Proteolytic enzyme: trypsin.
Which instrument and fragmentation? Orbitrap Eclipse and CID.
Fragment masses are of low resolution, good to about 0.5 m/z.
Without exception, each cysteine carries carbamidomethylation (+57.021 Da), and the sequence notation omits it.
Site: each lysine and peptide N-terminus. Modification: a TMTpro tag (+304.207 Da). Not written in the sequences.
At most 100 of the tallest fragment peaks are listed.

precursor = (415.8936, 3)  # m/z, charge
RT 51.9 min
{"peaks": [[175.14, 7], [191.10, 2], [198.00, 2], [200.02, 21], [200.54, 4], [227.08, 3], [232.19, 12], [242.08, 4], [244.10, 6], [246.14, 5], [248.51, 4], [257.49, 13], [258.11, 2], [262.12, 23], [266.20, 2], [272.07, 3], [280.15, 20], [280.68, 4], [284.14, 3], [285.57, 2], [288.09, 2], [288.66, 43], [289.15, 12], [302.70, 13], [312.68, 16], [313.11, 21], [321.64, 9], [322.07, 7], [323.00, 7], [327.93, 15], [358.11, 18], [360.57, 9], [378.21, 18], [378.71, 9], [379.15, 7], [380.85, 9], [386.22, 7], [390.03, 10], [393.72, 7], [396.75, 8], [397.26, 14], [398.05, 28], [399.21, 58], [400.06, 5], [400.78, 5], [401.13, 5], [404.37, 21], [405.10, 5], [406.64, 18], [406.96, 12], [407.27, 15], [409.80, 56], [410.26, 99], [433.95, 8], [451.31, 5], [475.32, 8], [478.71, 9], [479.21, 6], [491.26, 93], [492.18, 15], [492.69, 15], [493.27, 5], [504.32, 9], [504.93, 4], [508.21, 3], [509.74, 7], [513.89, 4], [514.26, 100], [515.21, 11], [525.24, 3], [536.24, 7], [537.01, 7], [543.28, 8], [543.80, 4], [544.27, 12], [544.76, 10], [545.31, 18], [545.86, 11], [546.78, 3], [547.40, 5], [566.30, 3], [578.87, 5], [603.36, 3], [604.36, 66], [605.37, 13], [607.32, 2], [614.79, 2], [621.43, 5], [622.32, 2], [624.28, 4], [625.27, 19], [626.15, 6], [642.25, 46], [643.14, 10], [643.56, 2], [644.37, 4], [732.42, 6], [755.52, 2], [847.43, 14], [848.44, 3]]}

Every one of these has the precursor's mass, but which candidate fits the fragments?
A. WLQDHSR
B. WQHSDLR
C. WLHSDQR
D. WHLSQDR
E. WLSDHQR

Final answer: A, WLQDHSR. How many b and y ions match? 16 for A, 7 for B, 10 for C, 7 for D and 9 for E.

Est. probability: 0.99
Fragment ions: 175.14 (y1); 244.10 (y2-18); 262.12 (y2); 321.64 (y5^2+); 378.21 (y6^2+); 399.21 (y3); 400.06 (y3 isotope); 410.26 (precursor-18^3+); 491.26 (b1); 492.18 (b1 isotope); 492.69 (b5^2+); 514.26 (y4); 515.21 (y4 isotope); 536.24 (b6^2+); 604.36 (b2); 605.37 (b2 isotope); 625.27 (y5-17); 626.15 (y5-17 isotope); 642.25 (y5); 643.14 (y5 isotope); 732.42 (b3); 847.43 (b4); 848.44 (b4 isotope)